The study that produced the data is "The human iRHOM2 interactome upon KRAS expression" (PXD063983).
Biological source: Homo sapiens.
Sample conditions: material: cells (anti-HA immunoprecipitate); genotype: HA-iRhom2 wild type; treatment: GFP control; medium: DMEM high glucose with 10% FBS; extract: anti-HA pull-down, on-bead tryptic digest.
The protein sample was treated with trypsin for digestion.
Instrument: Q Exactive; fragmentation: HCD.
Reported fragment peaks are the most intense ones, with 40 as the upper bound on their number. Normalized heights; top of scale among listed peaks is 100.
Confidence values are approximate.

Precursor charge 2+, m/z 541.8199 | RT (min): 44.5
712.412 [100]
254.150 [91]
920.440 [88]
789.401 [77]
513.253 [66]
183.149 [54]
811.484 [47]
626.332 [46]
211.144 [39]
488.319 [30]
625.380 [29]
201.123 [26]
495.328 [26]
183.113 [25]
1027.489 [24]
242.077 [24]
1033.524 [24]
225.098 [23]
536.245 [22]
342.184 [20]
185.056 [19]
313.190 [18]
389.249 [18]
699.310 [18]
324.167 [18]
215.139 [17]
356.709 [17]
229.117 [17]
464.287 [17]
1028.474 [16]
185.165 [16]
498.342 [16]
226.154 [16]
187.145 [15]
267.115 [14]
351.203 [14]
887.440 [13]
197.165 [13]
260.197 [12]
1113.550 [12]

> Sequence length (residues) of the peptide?
The peptide has 10 residues.

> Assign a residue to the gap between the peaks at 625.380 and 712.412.
The spacing comes out at 87.032. That corresponds to serine (S), residue mass 87.032.

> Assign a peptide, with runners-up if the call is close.
GTLVSHVTLR (99%)

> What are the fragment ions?
  712.412 y6
  254.150 b3-H2O
  811.484 y7
  488.319 y4
  625.380 y5
  313.190 y5++
  389.249 y3
  324.167 internal-VSH
  356.709 y6++

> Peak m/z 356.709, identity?
m/z 356.709 is y6++: the last 6 residues (SHVTLR), charge 2+.